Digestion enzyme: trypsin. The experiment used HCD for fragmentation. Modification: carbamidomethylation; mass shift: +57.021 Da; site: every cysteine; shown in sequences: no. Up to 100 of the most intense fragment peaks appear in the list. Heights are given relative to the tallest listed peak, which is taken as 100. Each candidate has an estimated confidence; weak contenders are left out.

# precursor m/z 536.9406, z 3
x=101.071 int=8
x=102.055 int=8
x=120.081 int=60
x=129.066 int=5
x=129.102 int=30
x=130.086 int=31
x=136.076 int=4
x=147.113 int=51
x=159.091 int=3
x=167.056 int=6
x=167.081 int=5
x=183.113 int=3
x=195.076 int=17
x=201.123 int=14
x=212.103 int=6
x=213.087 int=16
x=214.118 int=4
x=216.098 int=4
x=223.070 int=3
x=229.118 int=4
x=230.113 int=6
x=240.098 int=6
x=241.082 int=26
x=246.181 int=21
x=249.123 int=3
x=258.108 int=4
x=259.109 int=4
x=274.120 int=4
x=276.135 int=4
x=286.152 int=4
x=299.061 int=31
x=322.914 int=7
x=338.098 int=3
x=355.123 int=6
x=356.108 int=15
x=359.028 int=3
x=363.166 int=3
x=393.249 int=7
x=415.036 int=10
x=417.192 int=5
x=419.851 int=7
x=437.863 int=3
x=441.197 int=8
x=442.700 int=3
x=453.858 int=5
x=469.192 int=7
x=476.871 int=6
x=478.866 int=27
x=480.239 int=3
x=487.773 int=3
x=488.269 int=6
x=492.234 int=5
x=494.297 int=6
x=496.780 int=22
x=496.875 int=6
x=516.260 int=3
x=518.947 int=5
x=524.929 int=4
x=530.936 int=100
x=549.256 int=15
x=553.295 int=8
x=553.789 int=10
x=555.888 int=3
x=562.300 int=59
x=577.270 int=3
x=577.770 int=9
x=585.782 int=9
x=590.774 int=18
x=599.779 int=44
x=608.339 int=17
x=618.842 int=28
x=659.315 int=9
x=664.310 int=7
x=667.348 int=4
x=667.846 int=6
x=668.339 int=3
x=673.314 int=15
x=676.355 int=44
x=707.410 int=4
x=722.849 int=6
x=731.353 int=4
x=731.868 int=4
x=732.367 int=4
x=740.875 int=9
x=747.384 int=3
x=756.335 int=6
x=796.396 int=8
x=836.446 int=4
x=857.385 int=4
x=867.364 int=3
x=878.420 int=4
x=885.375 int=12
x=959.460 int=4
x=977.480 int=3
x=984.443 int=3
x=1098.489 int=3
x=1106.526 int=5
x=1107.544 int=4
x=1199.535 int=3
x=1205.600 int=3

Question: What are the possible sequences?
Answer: QEDLMREVNTFVK 99%

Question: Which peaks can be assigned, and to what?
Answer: 530.936 p-H2O+++, 120.081 imm. F, 562.300 y9++, 147.113 y1+, 676.355 y11++, 599.779 b10-H2O++, 130.086 y1-NH3+, 129.102 y1-H2O+, 618.842 y10++, 241.082 b2-NH3+, 496.780 y8++, 246.181 y2+, 608.339 y5+, 673.314 b11-H2O++, 549.256 b9-H2O++, 356.108 b3-NH3+, 201.123 int(DL-CO), 885.375 b7-NH3+, 553.789 y9-NH3++, 740.875 y12++, 553.295 y9-H2O++, 101.071 a1+, 102.055 imm. E, 393.249 y3+, 469.192 b4-NH3+, 488.269 y8-NH3++, 667.846 y11-NH3++, 494.297 y4+, 240.098 b2-H2O+, 230.113 a2+, 355.123 b3-H2O+, 756.335 b6-NH3+, 722.849 b12-H2O++, 492.234 b8-H2O++, 417.192 int(MRE), 286.152 int(RE), 229.118 int(DL), 216.098 int(NT), 836.446 y7+, 732.367 y12-NH3++, 667.348 y11-H2O++, 214.118 int(VN), 258.108 b2+, 707.410 y6+, 363.166 int(NTF), 984.443 b8-NH3+, 516.260 int(DLMR), 249.123 int(TF), 1199.535 b10-NH3+, 487.773 y8-H2O++, 442.700 b7-H2O++, 1098.489 b9-NH3+

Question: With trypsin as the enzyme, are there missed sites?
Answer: 1 skipped, after R6.

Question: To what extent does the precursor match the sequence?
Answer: The deviation from the calculated m/z of 536.9399 is +1.4 ppm.